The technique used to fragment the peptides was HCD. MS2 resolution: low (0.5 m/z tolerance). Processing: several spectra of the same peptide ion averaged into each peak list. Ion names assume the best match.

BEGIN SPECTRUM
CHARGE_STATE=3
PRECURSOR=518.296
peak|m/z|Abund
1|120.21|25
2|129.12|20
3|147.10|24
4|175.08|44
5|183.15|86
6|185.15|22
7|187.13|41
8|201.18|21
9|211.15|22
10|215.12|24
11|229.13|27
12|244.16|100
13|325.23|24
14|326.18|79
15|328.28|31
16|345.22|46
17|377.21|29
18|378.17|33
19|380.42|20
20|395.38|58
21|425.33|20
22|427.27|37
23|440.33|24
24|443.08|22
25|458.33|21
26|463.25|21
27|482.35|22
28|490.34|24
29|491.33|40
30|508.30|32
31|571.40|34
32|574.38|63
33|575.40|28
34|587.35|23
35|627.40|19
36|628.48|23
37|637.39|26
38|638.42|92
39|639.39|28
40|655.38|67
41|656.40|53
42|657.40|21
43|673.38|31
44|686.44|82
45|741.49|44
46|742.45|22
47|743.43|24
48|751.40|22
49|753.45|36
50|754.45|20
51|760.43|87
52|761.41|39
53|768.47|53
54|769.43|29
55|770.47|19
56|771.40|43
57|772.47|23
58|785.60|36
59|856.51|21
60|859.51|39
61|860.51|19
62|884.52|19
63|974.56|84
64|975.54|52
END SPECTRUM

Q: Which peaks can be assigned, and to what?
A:
  120.21 imm. F
  129.12 y_1-H2O
  147.10 y_1
  244.16 y_2
  328.28 b_5++
  345.22 y_3
  377.21 b_3-H2O
  378.17 b_3-NH3
  425.33 b_7-H2O++
  440.33 y_4-H2O
  458.33 y_4
  490.34 b_4-H2O
  508.30 b_4
  571.40 y_5
  627.40 a_5
  637.39 b_5-H2O
  655.38 b_5 or b_11++
  686.44 y_6
  751.40 b_6-NH3
  768.47 b_6
  769.43 b_6 M+1
  785.60 y_7

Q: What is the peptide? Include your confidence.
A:
* QEHIFIVDLITPK	99%